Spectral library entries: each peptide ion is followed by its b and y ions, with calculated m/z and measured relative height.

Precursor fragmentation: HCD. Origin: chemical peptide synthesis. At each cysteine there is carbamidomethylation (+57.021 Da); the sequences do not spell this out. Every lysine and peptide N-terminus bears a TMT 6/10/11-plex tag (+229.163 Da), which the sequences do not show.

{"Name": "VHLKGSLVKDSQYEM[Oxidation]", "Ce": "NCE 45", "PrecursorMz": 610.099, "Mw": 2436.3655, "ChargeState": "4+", "ms2": [[936.639,110,"b(4)"],[883.069,220,"b(10) 2+"],[660.745,879,"b(12) 3+"],[646.926,659,"b(8) 2+"],[618.059,769,"b(11) 3+"],[597.392,1318,"b(7) 2+"],[589.048,3076,"b(10) 3+"],[579.382,879,"b(3)"],[550.706,659,"b(9) 3+"],[540.850,1538,"b(6) 2+"],[497.334,549,"b(5) 2+"],[468.823,1099,"b(4) 2+"],[466.298,3516,"b(2)"],[458.159,220,"y(3)"],[398.597,220,"b(7) 3+"],[360.903,879,"b(6) 3+"],[331.892,549,"b(5) 3+"],[329.239,4724,"b(1)"],[312.885,549,"b(4) 3+"],[295.096,769,"y(2)"],[290.194,110,"b(3) 2+"],[233.652,549,"b(2) 2+"],[166.053,10000,"y(1)"]]}

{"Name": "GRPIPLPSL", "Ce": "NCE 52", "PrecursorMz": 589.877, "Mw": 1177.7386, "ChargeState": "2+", "ms2": [[750.482,1111,"b(5)"],[653.430,1482,"b(4)"],[540.346,3333,"b(3)"],[524.329,1111,"b(8) 2+"],[443.293,6665,"b(2)"],[432.287,1111,"b(6) 2+"],[429.271,370,"y(4)"],[375.745,7407,"b(5) 2+"],[327.218,4443,"b(4) 2+"],[316.187,10000,"y(3)"],[287.192,4814,"b(1)"],[219.134,9629,"y(2)"],[132.102,2222,"y(1)"]]}

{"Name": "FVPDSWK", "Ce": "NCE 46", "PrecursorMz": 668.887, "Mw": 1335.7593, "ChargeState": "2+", "ms2": [[960.535,100,"y(6)"],[861.467,1300,"y(5)"],[775.419,200,"b(5)"],[764.414,400,"y(4)"],[688.387,700,"b(4)"],[649.387,2000,"y(3)"],[562.355,900,"y(2)"],[476.307,2200,"b(2)"],[377.239,10000,"b(1)"],[376.276,2700,"y(1)"]]}

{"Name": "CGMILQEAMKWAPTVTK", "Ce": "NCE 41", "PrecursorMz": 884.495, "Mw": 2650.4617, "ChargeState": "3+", "ms2": [[1263.610,1100,"b(9)"],[1132.569,1899,"b(8)"],[1061.532,2600,"b(7)"],[1031.609,1801,"y(7)"],[939.496,1300,"b(12) 2+"],[932.490,2200,"b(6)"],[903.977,2000,"b(11) 2+"],[845.529,3201,"y(6)"],[810.937,3899,"b(10) 2+"],[804.431,3301,"b(5)"],[774.492,10000,"y(5)"],[760.457,1200,"y(9) 2+"],[691.347,6899,"b(4)"],[677.440,1100,"y(4)"],[578.263,8398,"b(3)"],[576.392,2300,"y(3)"],[477.323,5801,"y(2)"],[447.222,3401,"b(2)"],[390.201,2900,"b(1)"],[376.276,7798,"y(1)"]]}